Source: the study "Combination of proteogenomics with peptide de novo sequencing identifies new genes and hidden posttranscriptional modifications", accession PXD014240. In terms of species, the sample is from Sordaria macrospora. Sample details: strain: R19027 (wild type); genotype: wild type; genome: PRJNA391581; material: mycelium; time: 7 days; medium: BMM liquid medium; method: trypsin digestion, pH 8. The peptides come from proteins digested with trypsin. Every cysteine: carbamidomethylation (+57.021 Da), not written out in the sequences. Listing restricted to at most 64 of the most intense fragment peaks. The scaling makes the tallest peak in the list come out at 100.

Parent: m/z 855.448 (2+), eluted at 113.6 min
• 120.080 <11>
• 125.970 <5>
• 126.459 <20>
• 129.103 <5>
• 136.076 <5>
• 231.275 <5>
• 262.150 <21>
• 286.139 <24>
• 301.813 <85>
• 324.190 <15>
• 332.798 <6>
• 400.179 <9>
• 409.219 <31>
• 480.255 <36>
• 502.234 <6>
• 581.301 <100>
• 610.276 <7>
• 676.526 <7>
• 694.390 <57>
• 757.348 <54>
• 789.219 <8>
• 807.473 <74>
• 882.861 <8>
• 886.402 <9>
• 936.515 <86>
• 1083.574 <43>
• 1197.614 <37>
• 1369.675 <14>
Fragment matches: 262.15: y2, 409.22: y3, 480.26: y4, 581.30: y5, 694.39: y6, 807.47: y7, 936.52: y8, 1083.57: y9, 1197.61: y10, 1369.68: y12, 324.19: b3-NH3, 610.28: b6-NH3, 757.35: b7-NH3, 886.40: b8-NH3, 286.14: int LGD, 400.18: int LGDN, 120.08: Imm-F
Leading candidate: QVLGDNFELITAFSR (near certain)
Modified residues: none; Chemical formula: C77H120N20O24; Bond coverage: 10 of 14; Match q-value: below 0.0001; Protein match: NADPH--cytochrome P450 reductase (cprA, A0A8S9A135); Neutral mass: 1708.881 Da; Order not shown by the fragments: Q1-L3, G4-D5, S14-R15